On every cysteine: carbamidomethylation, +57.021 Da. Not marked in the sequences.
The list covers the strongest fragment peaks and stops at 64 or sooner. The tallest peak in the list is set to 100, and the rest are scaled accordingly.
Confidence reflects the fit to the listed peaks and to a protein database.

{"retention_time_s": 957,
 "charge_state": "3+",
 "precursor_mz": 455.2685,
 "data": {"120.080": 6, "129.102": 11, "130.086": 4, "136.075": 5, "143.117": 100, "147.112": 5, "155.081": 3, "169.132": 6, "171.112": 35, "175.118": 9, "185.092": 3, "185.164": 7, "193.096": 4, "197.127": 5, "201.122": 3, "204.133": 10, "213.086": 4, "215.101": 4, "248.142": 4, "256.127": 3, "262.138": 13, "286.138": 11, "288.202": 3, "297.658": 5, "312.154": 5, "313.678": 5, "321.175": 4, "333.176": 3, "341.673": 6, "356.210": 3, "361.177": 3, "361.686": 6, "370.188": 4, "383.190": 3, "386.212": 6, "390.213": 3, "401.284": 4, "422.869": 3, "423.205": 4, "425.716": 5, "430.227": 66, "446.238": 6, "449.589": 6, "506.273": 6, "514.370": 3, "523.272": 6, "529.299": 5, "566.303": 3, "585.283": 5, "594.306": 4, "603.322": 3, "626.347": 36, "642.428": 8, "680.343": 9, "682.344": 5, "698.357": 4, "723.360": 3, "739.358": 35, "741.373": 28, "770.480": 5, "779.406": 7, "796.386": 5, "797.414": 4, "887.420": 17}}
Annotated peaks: 175.118 [y1] | 288.202 [y2] | 401.284 [y3] | 514.370 [y4] | 642.428 [y5] | 770.480 [y6] | 386.212 [b3] | 523.272 [b4] | 262.138 [b4++] | 594.306 [b5] | 297.658 [b5++] | 361.686 [b6++] | 425.716 [b7++] | 449.589 [p-NH3+++]
Assignment: RTQHAQQILLR
Confidence in the match: 90%
PTMs: none; Calculated mass: 1362.7844 Da; Error: -0.5 ppm; Cleavages seen: 8 of 10; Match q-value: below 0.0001; Protein match: BZIP domain-containing protein (gei-4, H2L0F6); Residues: 452-462; Taxon: Caenorhabditis elegans; Measured neutral mass: 1362.784 Da; Order not fixed by the main ion series: R1-Q3

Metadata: Sample source (organism): Caenorhabditis elegans. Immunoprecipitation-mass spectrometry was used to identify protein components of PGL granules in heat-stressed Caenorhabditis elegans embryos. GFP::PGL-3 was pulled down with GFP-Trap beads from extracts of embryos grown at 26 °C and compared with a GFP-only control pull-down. Sample details: material: embryos; treatment: heat stress (26 °C); extract: GFP-Trap immunoprecipitation. Cleaved with trypsin. Mass spectrometer: Orbitrap Exploris 480. Fragmentation method: HCD.